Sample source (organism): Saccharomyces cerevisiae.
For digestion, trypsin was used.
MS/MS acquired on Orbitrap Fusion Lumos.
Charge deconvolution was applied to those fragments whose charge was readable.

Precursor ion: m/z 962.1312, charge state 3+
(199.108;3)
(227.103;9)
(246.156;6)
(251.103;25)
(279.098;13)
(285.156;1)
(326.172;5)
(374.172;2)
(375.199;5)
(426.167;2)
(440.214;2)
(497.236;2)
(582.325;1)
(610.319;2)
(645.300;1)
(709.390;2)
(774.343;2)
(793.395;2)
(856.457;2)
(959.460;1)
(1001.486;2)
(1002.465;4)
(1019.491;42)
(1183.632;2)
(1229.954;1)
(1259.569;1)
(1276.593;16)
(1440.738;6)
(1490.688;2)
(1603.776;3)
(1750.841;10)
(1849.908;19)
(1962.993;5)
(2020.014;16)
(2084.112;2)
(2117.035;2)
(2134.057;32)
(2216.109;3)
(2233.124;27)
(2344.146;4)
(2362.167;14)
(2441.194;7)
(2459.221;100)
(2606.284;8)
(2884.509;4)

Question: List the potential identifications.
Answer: DYFPEVNGIVFLVDAADPERFDEAR
Reliability: confident

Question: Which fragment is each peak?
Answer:
199.108 internal-PE-28
227.103 internal-PE
246.156 y2
251.103 a2
279.098 b2
285.156 internal-NGI
326.172 internal-PEV
374.172 internal-FPE
375.199 y3
426.167 b3
440.214 internal-PEVN
497.236 internal-PEVNG
610.319 internal-PEVNGI
645.300 internal-PERFD
774.343 internal-PERFDE
793.395 y6
1001.486 y8-18
1002.465 y8-17
1019.491 y8
1259.569 y11-17
1276.593 y11
1490.688 y13
1603.776 y14
1849.908 y16
1962.993 y17
2020.014 y18
2117.035 y19-17
2134.057 y19
2216.109 y20-17
2233.124 y20
2344.146 y21-18
2362.167 y21
2441.194 y22-18
2459.221 y22
2606.284 y23